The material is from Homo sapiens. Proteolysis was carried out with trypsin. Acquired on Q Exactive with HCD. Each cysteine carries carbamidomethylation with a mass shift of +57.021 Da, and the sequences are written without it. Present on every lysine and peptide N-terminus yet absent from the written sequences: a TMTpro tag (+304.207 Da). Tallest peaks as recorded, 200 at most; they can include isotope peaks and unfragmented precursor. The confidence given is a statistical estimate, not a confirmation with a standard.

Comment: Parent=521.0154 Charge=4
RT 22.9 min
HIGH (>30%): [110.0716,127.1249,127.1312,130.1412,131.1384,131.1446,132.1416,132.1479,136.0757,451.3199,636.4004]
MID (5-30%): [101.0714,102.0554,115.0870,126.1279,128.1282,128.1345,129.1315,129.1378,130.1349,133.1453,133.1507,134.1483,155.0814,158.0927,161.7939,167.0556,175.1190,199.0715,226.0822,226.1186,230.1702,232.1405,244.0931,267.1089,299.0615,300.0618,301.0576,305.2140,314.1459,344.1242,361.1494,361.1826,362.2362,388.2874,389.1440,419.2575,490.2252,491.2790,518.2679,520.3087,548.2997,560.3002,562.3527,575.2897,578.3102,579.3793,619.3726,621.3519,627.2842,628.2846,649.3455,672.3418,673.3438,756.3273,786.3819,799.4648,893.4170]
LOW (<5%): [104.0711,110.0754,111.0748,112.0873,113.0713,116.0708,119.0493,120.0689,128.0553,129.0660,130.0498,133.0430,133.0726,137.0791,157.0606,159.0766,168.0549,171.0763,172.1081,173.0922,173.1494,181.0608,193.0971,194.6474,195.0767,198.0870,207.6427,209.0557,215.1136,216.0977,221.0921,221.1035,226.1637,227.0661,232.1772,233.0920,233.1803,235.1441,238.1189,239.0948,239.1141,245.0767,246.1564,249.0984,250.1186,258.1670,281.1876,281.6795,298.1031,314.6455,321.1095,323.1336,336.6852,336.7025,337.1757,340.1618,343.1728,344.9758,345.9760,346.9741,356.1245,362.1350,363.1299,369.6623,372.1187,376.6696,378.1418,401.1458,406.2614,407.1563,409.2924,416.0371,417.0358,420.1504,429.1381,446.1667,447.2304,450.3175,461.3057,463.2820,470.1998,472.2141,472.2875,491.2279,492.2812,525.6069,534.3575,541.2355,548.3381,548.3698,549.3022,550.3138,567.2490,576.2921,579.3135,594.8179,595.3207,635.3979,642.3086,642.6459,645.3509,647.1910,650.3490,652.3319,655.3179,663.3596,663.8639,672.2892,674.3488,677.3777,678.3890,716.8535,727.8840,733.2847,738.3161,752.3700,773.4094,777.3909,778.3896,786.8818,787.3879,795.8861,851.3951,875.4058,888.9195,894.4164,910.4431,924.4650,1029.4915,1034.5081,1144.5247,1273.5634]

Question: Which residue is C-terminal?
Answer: Arginine, i.e. R.

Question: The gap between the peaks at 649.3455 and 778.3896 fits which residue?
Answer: Here the gap is 129.0441, a match for glutamate (E) with its residue mass of 129.0426.

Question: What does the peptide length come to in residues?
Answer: The peptide is 13 residues long.

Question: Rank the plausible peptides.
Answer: GESAEDKEHEEGR (prob. 99%)

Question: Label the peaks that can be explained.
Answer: 131.1446 reporter ion, 127.1312 reporter ion, 127.1249 reporter ion, 132.1479 reporter ion, 130.1412 reporter ion, 110.0716 imm. H, 132.1416 reporter ion, 131.1384 reporter ion, 128.1282 reporter ion, 102.0554 imm. E, 129.1315 reporter ion, 490.2252 y4+, 134.1483 reporter ion, 126.1279 reporter ion, 305.2140 cleaved tag, 130.1349 reporter ion, 627.2842 y5+, 232.1405 y2+, 578.3102 b3+, 491.2790 b2+, 129.1378 reporter ion, 361.1826 y3+, 128.1345 reporter ion, 175.1190 y1+, 133.1453 reporter ion, 649.3455 b4+, 560.3002 b3-H2O+, 314.1459 y5++, 362.2362 b1+, 133.1507 reporter ion, 756.3273 y6+, 158.0927 y1-NH3+, 893.4170 b6+, 628.2846 y5+ isotope, 621.3519 a4+, 716.8535 y9++, 778.3896 b5+, 550.3138 a3+, 215.1136 y2-NH3+, 594.8179 y7++, 472.2141 y4-H2O+, 727.8840 b8++, 369.6623 y6-H2O++, 738.3161 y6-H2O+, 677.3777 internal EDK, 112.0873 imm. R-NH3, 595.3207 y7++ isotope, 491.2279 y4+ isotope, 795.8861 y11++, 652.3319 y8++, 492.2812 b2+ isotope, 663.8639 b7++ isotope, 650.3490 b4+ isotope, 314.6455 y5++ isotope, 579.3135 b3+ isotope, 463.2820 a2+, 663.3596 b7++, 752.3700 y10++, 875.4058 b6-H2O+, 851.3951 y12-H2O++, 111.0748 imm. H isotope, 343.1728 y3-H2O+, 894.4164 b6+ isotope
Probable second peptide in the scan: NEPQNPGANSAR, charge 3, m/z 520.27; its peaks: 246.1564 y2+, 447.2304 y4+, 518.2679 y5+, 548.2997 b2+, 575.2897 y6+, 645.3509 b3+, 672.3418 y7+, 773.4094 b4+, 786.3819 y8+